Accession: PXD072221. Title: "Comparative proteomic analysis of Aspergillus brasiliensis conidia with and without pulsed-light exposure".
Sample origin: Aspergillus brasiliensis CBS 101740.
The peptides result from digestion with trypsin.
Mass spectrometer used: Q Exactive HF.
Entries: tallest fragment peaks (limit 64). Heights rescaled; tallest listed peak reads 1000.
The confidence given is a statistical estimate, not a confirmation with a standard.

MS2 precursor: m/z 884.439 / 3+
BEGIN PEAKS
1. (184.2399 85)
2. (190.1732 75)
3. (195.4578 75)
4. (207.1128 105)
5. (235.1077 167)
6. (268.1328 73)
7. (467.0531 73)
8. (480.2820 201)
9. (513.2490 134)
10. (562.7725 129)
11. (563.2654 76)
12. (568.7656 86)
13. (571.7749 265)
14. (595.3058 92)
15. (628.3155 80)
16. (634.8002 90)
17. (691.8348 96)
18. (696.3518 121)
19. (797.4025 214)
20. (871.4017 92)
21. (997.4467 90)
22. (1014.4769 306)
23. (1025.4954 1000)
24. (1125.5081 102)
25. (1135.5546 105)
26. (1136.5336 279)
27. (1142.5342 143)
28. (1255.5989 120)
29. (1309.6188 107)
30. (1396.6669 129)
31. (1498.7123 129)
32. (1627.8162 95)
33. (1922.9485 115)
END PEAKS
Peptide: QDDLARDTVQLSGVQPMTTDYGIK
Conf.: probable
Other possibilities: none
Bonds covered: 8 of 23
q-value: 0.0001
Order taken from the database: Q1-V9, S12-Q15, P16-M17, Y21-K24
Peak labels:
m/z 480.2820: y(4)
m/z 513.2490: y(9) 2+
m/z 562.7725: b(10)-H2O 2+
m/z 563.2654: b(10)-NH3 2+
m/z 568.7656: y(10)-NH3 2+
m/z 571.7749: b(10) 2+
m/z 595.3058: y(5)
m/z 628.3155: b(11) 2+
m/z 691.8348: b(13)-NH3 2+
m/z 696.3518: y(6)
m/z 797.4025: y(7)
m/z 997.4467: b(9)-NH3
m/z 1014.4769: b(9)
m/z 1025.4954: y(9)
m/z 1125.5081: b(10)-NH3
m/z 1135.5546: y(10)-H2O
m/z 1136.5336: y(10)-NH3
m/z 1142.5342: b(10)
m/z 1396.6669: y(13)